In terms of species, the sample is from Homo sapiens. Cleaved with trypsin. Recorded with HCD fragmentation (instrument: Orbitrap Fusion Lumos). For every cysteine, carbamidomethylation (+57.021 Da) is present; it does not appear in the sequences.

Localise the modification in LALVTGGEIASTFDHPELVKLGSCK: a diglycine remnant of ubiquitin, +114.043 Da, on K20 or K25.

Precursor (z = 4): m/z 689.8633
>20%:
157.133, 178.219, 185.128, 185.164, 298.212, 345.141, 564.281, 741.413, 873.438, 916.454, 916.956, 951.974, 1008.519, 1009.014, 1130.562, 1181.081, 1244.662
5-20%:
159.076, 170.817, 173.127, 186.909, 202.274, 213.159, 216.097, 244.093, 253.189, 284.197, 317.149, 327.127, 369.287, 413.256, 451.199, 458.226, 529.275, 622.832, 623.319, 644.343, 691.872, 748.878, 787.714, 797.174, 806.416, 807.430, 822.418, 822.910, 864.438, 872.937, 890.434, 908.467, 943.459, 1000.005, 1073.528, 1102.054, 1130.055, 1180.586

K20 bears the modification, and the peptide is LALVTGGEIASTFDHPELVK[+114.0429]LGSCK. The observation of y4 at 451.199 and y5 at 564.281 is consistent with K20 and inconsistent with K25.

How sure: secure
Peak identities: y4 at 451.199, y5 at 564.281, y6 at 806.416, y10 at 1244.662, y10^2 at 622.832, y12^2 at 748.878, y13^2 at 822.418, y14^2 at 872.937, y15^2 at 916.454, y16^2 at 951.974, y17^2 at 1008.519, y20^2 at 1130.055, y21^2 at 1180.586, b2 at 185.128, b3 at 298.212, b8 at 741.413, y16-NH3^2 at 943.459, y17-NH3^2 at 1000.005, a2 at 157.133, internal TG at 159.076, internal LV-CO at 185.164, internal LV at 213.159, internal TGG at 216.097, internal GGE at 244.093, internal ALV at 284.197, internal TGGE at 345.141, y15^2 M+1 at 916.956, y17^2 M+1 at 1009.014, y20^2 M+1 at 1130.562, y21^2 M+1 at 1181.081